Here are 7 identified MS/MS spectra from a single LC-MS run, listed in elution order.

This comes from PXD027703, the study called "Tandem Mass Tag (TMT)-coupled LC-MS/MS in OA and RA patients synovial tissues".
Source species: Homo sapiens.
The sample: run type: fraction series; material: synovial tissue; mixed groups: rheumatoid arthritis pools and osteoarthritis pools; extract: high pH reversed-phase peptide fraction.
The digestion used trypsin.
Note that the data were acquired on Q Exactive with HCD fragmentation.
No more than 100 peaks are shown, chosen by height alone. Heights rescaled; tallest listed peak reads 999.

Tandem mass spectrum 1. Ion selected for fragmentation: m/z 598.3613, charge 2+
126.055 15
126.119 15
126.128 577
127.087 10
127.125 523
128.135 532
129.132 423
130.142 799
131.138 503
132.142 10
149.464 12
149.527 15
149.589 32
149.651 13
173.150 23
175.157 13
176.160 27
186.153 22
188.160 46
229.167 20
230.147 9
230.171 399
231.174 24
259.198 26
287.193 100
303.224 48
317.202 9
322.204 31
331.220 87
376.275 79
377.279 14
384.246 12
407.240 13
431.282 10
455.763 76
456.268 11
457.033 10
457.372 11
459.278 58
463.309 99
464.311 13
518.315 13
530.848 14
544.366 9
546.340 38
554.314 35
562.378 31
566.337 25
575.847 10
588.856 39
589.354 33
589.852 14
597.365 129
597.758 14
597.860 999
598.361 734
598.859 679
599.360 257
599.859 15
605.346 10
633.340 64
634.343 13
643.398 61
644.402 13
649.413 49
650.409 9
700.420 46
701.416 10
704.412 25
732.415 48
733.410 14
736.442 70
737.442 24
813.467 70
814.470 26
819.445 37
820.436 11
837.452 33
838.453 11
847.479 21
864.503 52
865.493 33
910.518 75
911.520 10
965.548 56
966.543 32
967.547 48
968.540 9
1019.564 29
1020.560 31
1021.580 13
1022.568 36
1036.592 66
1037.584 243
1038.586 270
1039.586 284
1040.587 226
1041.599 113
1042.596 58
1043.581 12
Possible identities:
1. (+229.16)-TQSSVSK(+229.16) picked at isotope +1 [firm]
Matched peaks: {"126.119": "reporter ion", "126.128": "reporter ion", "127.125": "reporter ion", "128.135": "reporter ion", "129.132": "reporter ion", "130.142": "reporter ion", "131.138": "reporter ion", "132.142": "reporter ion 13C", "230.171": "whole tag", "231.174": "whole tag 13C", "303.224": "a(1)", "331.220": "b(1)", "376.275": "y(1)", "377.279": "y(1) 13C", "431.282": "a(2)", "459.278": "b(2)", "463.309": "y(2)", "464.311": "y(2) 13C", "518.315": "a(3)", "544.366": "y(3)-H2O", "562.378": "y(3)", "588.856": "parent-H2O(2+)", "589.354": "parent-H2O(2+) 13C", "589.852": "parent-H2O(2+) 13C2", "597.860": "parent(2+)", "598.361": "parent(2+) 13C", "598.859": "parent(2+) 13C2", "599.360": "parent(2+) 13C3", "605.346": "a(4)", "633.340": "b(4)", "634.343": "b(4) 13C", "649.413": "y(4)", "704.412": "a(5)", "732.415": "b(5)", "736.442": "y(5)", "737.442": "y(5) 13C", "819.445": "b(6)", "847.479": "y(6)-NH3", "864.503": "y(6)"}

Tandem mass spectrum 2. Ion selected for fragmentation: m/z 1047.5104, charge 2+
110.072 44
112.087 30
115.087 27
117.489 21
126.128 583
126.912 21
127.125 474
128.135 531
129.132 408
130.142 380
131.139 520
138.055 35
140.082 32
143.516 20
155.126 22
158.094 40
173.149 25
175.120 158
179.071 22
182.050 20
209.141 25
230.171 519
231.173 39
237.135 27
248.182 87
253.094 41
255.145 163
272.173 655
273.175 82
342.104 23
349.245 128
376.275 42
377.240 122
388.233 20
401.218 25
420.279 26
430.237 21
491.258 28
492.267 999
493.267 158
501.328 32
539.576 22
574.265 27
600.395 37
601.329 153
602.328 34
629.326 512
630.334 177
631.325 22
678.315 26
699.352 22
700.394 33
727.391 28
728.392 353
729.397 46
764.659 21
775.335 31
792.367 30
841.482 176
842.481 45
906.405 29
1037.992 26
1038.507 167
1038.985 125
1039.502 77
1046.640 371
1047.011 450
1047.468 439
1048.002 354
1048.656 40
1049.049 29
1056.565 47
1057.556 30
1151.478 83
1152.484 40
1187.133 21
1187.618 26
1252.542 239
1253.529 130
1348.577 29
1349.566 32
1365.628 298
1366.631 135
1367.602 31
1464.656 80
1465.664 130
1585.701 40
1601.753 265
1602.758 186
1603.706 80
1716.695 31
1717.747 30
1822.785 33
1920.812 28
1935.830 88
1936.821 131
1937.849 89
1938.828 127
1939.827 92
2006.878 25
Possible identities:
1. (+229.16)-FDHVITNMNNNYEPR picked at isotope +1 [firm]
Matched peaks: {"110.072": "imm. H", "112.087": "imm. R-NH3", "126.128": "reporter ion", "127.125": "reporter ion", "128.135": "reporter ion", "129.132": "reporter ion", "130.142": "reporter ion", "131.139": "reporter ion", "158.094": "y(1)-NH3", "175.120": "y(1)", "209.141": "int HV-CO", "230.171": "whole tag", "231.173": "whole tag 13C", "237.135": "int HV", "253.094": "int DH", "255.145": "y(2)-NH3", "272.173": "y(2)", "273.175": "y(2) 13C", "349.245": "a(1)", "377.240": "b(1)", "401.218": "y(3)", "492.267": "b(2)", "493.267": "b(2) 13C", "601.329": "a(3)", "602.328": "a(3) 13C", "629.326": "b(3)", "630.334": "b(3) 13C", "678.315": "y(5)", "699.352": "b(10)-H2O(2+)", "728.392": "b(4)", "729.397": "b(4) 13C", "775.335": "y(6)-NH3", "792.367": "y(6)", "841.482": "b(5)", "842.481": "b(5) 13C", "906.405": "y(7)", "1038.507": "parent-NH3(2+)", "1047.011": "parent(2+)", "1056.565": "b(7)", "1187.618": "b(8)", "1252.542": "y(10)", "1365.628": "y(11)", "1366.631": "y(11) 13C", "1601.753": "y(13)", "1602.758": "y(13) 13C"}

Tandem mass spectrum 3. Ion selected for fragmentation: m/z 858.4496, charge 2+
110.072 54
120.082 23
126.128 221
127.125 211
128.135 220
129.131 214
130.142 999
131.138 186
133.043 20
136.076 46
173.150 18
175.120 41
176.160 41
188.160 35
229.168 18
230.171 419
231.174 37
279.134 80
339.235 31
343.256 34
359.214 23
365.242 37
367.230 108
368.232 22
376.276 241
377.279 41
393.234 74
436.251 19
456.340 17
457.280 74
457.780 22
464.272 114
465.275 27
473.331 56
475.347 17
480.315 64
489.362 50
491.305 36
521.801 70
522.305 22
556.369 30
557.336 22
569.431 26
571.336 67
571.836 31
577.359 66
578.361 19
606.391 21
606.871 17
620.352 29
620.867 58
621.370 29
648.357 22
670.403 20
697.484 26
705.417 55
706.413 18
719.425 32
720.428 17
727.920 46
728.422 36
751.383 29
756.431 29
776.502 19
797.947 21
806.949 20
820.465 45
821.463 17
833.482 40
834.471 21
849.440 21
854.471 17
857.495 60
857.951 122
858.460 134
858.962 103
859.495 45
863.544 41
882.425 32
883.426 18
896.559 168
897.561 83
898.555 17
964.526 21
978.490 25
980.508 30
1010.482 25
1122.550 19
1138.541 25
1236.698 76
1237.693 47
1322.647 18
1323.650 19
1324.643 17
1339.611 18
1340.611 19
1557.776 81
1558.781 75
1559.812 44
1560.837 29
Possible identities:
1. (+229.16)-YAIQQMMEDK(+229.16) picked at isotope +1 [firm]
Matched peaks: {"126.128": "reporter ion", "127.125": "reporter ion", "128.135": "reporter ion", "129.131": "reporter ion", "130.142": "reporter ion", "131.138": "reporter ion", "136.076": "imm. Y", "230.171": "whole tag", "231.174": "whole tag 13C", "365.242": "a(1)", "376.276": "y(1)", "377.279": "y(1) 13C", "393.234": "b(1)", "464.272": "b(2)", "465.275": "b(2) 13C", "491.305": "y(2)", "577.359": "b(3)", "578.361": "b(3) 13C", "620.352": "y(3)", "705.417": "b(4)", "751.383": "y(4)", "833.482": "b(5)", "849.440": "parent-NH3(2+)", "857.951": "parent(2+)", "858.460": "parent(2+) 13C", "858.962": "parent(2+) 13C2", "882.425": "y(5)", "883.426": "y(5) 13C", "964.526": "b(6)", "1010.482": "y(6)", "1138.541": "y(7)", "1322.647": "y(9)", "1323.650": "y(9) 13C", "1324.643": "y(9) 13C2", "1339.611": "b(9)", "1340.611": "b(9) 13C"}

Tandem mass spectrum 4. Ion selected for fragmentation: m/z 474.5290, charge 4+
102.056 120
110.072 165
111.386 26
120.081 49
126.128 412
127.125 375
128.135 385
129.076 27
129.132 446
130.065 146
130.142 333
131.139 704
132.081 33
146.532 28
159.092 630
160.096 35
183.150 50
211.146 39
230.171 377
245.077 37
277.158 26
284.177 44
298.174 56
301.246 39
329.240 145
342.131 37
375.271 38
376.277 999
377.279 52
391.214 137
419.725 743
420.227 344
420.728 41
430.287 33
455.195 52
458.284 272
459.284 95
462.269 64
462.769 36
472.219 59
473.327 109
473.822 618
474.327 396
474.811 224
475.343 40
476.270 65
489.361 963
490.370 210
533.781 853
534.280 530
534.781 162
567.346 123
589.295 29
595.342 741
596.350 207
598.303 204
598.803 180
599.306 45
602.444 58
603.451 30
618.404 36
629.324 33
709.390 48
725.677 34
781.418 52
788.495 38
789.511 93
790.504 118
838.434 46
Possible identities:
1. (+229.16)-VEHWGLDEPLLK(+229.16) picked at isotope +1 [firm]
Matched peaks: {"102.056": "imm. E", "110.072": "imm. H", "126.128": "reporter ion", "127.125": "reporter ion", "128.135": "reporter ion", "129.132": "reporter ion", "130.142": "reporter ion", "131.139": "reporter ion", "159.092": "imm. W", "160.096": "imm. W 13C", "183.150": "int PL-CO", "211.146": "int PL", "230.171": "whole tag", "245.077": "int DE", "298.174": "b(3)(2+)", "301.246": "a(1)", "329.240": "b(1)", "342.131": "int DEP", "376.277": "y(1)", "377.279": "y(1) 13C", "391.214": "b(4)(2+)", "419.725": "b(5)(2+)", "420.227": "b(5)(2+) 13C", "420.728": "b(5)(2+) 13C2", "430.287": "a(2)", "458.284": "b(2)", "459.284": "b(2) 13C", "472.219": "int WGLD", "476.270": "b(6)(2+)", "489.361": "y(2)", "533.781": "b(7)(2+)", "534.280": "b(7)(2+) 13C", "534.781": "b(7)(2+) 13C2", "567.346": "a(3)", "589.295": "b(8)-H2O(2+)", "595.342": "b(3)", "596.350": "b(3) 13C", "598.303": "b(8)(2+)", "598.803": "b(8)(2+) 13C", "599.306": "b(8)(2+) 13C2", "602.444": "y(3)", "603.451": "y(3) 13C", "781.418": "b(4)"}

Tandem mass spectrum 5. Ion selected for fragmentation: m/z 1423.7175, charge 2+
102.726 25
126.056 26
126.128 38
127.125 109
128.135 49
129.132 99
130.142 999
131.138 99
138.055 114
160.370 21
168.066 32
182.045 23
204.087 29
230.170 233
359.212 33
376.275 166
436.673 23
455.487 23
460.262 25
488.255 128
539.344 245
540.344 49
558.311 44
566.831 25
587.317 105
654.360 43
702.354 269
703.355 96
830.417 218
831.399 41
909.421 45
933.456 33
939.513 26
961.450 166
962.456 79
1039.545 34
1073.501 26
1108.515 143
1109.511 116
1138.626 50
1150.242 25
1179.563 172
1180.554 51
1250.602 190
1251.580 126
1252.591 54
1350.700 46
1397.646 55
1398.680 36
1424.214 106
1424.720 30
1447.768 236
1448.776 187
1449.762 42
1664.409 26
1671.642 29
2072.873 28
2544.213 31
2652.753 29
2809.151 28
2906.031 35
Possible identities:
1. (+229.16)-EEVDQMFAAFPPDVTGNLDYK(+229.16) picked at isotope +2 [firm]
Matched peaks: {"126.128": "reporter ion", "127.125": "reporter ion", "128.135": "reporter ion", "129.132": "reporter ion", "130.142": "reporter ion", "131.138": "reporter ion", "230.170": "whole tag", "359.212": "b(1)", "376.275": "y(1)", "460.262": "a(2)", "488.255": "b(2)", "539.344": "y(2)", "540.344": "y(2) 13C", "587.317": "b(3)", "654.360": "y(3)", "702.354": "b(4)", "703.355": "b(4) 13C", "830.417": "b(5)", "933.456": "a(6)", "961.450": "b(6)", "962.456": "b(6) 13C", "1039.545": "y(7)", "1108.515": "b(7)", "1109.511": "b(7) 13C", "1138.626": "y(8)", "1179.563": "b(8)", "1250.602": "b(9)", "1350.700": "y(10)", "1397.646": "b(10)", "1447.768": "y(11)", "1448.776": "y(11) 13C"}

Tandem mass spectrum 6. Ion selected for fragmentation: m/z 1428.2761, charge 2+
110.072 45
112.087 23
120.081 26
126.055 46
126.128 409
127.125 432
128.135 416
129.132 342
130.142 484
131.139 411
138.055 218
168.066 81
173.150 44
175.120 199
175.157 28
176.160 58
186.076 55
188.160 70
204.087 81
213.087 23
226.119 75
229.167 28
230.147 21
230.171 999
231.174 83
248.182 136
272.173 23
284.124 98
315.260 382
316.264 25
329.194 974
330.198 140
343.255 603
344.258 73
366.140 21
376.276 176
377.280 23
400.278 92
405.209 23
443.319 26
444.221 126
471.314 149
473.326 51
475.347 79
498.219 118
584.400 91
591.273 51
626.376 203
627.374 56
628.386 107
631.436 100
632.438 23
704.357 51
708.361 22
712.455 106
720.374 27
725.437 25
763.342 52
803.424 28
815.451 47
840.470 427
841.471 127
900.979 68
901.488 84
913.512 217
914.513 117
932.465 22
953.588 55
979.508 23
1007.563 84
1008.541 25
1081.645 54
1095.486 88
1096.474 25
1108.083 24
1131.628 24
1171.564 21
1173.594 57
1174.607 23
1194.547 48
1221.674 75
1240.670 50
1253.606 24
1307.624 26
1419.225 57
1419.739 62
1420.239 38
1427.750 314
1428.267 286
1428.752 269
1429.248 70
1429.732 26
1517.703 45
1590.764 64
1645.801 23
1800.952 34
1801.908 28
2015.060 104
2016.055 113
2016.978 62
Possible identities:
1. (+229.16)-LGALQQLQQQSQELQEVLGETER picked at isotope +1 [good]
Matched peaks: {"112.087": "imm. R-NH3", "126.128": "reporter ion", "127.125": "reporter ion", "128.135": "reporter ion", "129.132": "reporter ion", "130.142": "reporter ion", "131.139": "reporter ion", "175.120": "y(1)", "230.171": "whole tag", "231.174": "whole tag 13C", "315.260": "a(1)", "316.264": "a(1) 13C", "343.255": "b(1)", "344.258": "b(1) 13C", "400.278": "b(2)", "405.209": "y(3)", "443.319": "a(3)", "471.314": "b(3)", "584.400": "b(4)", "591.273": "y(5)", "704.357": "y(6)", "712.455": "b(5)", "803.424": "y(7)", "932.465": "y(8)", "953.588": "b(7)", "1081.645": "b(8)", "1173.594": "y(10)", "1174.607": "y(10) 13C", "1419.225": "parent-NH3(2+)", "1427.750": "parent(2+)", "1645.801": "y(14)"}

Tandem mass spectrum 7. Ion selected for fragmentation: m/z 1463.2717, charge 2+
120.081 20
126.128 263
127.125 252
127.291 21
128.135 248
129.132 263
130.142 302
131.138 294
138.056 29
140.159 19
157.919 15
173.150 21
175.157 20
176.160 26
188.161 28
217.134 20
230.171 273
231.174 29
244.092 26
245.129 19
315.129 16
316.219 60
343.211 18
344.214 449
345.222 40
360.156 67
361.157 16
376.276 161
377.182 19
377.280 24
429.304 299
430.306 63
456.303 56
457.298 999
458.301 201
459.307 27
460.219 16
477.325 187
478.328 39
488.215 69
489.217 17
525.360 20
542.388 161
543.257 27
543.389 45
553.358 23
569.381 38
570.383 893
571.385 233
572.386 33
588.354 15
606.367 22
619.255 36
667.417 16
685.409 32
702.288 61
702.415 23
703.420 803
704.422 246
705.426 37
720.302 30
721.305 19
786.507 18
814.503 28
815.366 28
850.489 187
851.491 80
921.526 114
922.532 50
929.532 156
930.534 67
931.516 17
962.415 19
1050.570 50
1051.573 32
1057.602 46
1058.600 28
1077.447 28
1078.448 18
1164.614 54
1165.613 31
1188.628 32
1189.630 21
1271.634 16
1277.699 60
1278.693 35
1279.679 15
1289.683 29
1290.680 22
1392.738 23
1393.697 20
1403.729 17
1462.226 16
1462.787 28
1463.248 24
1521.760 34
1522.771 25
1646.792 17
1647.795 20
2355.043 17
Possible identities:
1. (+229.16)-NLIPFDQMTIEDLNEAFPETK(+229.16) picked at isotope +2 [firm]
Matched peaks: {"120.081": "imm. F", "126.128": "reporter ion", "127.125": "reporter ion", "128.135": "reporter ion", "129.132": "reporter ion", "130.142": "reporter ion", "131.138": "reporter ion", "217.134": "int PF-CO", "230.171": "whole tag", "231.174": "whole tag 13C", "244.092": "int DQ", "245.129": "int PF", "315.129": "int NEA", "316.219": "a(1)", "344.214": "b(1)", "360.156": "int PFD", "361.157": "int QMT", "376.276": "y(1)", "377.280": "y(1) 13C", "429.304": "a(2)", "430.306": "a(2) 13C", "457.298": "b(2)", "458.301": "b(2) 13C", "459.307": "b(2) 13C2", "477.325": "y(2)", "478.328": "y(2) 13C", "488.215": "int PFDQ", "489.217": "int PFDQ 13C", "542.388": "a(3)", "543.389": "a(3) 13C", "553.358": "b(3)-NH3", "570.383": "b(3)", "571.385": "b(3) 13C", "572.386": "b(3) 13C2", "588.354": "y(3)-H2O", "606.367": "y(3)", "619.255": "int PFDQM", "685.409": "y(4)-H2O", "703.420": "y(4)", "704.422": "y(4) 13C", "705.426": "y(4) 13C2", "720.302": "int PFDQMT", "721.305": "int PFDQMT 13C", "786.507": "a(5)", "814.503": "b(5)", "850.489": "y(5)", "851.491": "y(5) 13C", "921.526": "y(6)", "922.532": "y(6) 13C", "929.532": "b(6)", "930.534": "b(6) 13C", "1050.570": "y(7)", "1051.573": "y(7) 13C", "1164.614": "y(8)", "1165.613": "y(8) 13C", "1188.628": "b(8)", "1189.630": "b(8) 13C", "1277.699": "y(9)", "1278.693": "y(9) 13C", "1289.683": "b(9)", "1290.680": "b(9) 13C", "1521.760": "y(11)", "1522.771": "y(11) 13C"}